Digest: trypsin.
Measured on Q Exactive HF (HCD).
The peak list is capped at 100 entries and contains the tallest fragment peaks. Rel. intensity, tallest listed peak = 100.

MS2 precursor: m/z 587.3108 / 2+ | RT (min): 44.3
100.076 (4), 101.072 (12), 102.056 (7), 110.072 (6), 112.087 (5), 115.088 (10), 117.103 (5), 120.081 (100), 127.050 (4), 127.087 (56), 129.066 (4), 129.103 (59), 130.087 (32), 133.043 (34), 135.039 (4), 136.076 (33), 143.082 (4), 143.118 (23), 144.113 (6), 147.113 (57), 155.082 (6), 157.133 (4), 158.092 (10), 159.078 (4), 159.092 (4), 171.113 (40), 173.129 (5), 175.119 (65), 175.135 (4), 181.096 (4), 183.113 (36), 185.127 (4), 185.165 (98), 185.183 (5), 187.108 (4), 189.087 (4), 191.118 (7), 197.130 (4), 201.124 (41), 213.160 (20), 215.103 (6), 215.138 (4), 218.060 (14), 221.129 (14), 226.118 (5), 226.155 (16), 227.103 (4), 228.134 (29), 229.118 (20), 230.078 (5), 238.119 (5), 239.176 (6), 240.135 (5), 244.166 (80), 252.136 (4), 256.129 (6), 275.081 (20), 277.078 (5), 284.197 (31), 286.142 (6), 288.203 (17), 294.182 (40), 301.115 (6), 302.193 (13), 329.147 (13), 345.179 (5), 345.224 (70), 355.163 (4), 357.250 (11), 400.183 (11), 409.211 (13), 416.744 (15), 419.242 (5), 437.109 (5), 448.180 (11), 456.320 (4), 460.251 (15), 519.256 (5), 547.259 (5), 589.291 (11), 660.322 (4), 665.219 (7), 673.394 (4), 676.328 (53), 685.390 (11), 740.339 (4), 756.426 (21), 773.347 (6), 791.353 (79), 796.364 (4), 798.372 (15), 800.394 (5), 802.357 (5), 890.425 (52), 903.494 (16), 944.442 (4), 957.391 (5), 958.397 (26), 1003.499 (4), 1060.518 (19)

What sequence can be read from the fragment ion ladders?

The precursor is at m/z 587.3108, its charge is 2+, and its neutral mass is 1172.607 Da.

We read the y series from the C-terminus, starting from water plus a proton (19.018):
y1 175.119: +156.101 = R
y2 288.203: +113.084 = L/I
y3 345.224: +57.021 = G
y4 460.251: +115.027 = D
y5 589.291: +129.040 = E
y6 676.328: +87.037 = S
y7 791.353: +115.025 = D
y8 890.425: +99.072 = V
y9 1003.499: +113.074 = L/I
y10 1060.518: +57.019 = G
MH+ minus the last y ion: 113.10 = L/I

b series, N-terminal end first, starting from the mass of a proton (1.007):
b2 171.113: +170.106 = a gap that may be A + V, or G + L/I (this step gives no order)
b3 284.197: +113.084 = L/I

LGLVDSEDGIR, calculated mass 1172.604 Da, is the peptide that was matched. Caveat: nothing in these steps tells L from I.

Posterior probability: 99%
Fragment matches: {"imm E": 102.056, "imm R-17": 112.087, "a2": 143.118, "y1-17": 158.092, "b2": 171.113, "y1": 175.119, "b3": 284.197, "y5-18^2+": 286.142, "y2": 288.203, "y3": 345.224, "y4": 460.251, "y5": 589.291, "y6": 676.328, "y7-18": 773.347, "y7": 791.353, "y8": 890.425, "y9": 1003.499, "y10": 1060.518}